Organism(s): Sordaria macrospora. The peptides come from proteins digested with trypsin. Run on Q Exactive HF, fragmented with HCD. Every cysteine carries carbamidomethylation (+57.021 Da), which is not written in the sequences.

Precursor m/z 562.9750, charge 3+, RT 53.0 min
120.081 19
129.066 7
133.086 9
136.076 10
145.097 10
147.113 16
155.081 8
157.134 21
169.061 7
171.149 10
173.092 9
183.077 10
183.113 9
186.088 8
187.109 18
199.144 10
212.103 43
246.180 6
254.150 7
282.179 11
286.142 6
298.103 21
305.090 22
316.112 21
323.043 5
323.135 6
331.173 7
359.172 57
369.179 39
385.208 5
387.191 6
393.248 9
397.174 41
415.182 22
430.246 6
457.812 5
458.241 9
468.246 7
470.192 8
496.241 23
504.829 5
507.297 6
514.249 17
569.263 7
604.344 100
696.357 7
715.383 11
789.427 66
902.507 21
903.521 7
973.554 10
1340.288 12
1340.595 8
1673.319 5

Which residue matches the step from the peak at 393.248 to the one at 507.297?
Gap of 114.049 observed, consistent with residue mass 114.043 for asparagine (N).

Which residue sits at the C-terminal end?
Lysine (K).

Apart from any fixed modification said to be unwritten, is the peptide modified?
Nope.

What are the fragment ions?
y(5) 604.344, y(7) 789.427, int PNF 359.172, int PN 212.103, b(4)-H2O 397.174, b(5)-H2O 496.241, b(4) 415.182, y(8) 902.507, b(3)-H2O 298.103, b(3) 316.112, immonium F 120.081, b(5) 514.249, y(1) 147.113, y(6)-NH3 715.383, int VV 199.144, b(2)-H2O 183.077, int VV-CO 171.149, y(9) 973.554, a(2) 173.092, y(3) 393.248, int PNFV 458.241, int GQ 186.088, y(4)^2 254.150, b(7)-H2O 696.357, y(2) 246.180, y(4) 507.297, int ADVV 385.208

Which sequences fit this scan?
EADVVVTAIGQPNFVK
Posterior probability: 99%
Not ruled out: none

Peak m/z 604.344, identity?
Peak at m/z 604.344, assigned y(5): the last 5 residues (PNFVK), charge 1+.

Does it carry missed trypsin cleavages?
Missed cleavages: none.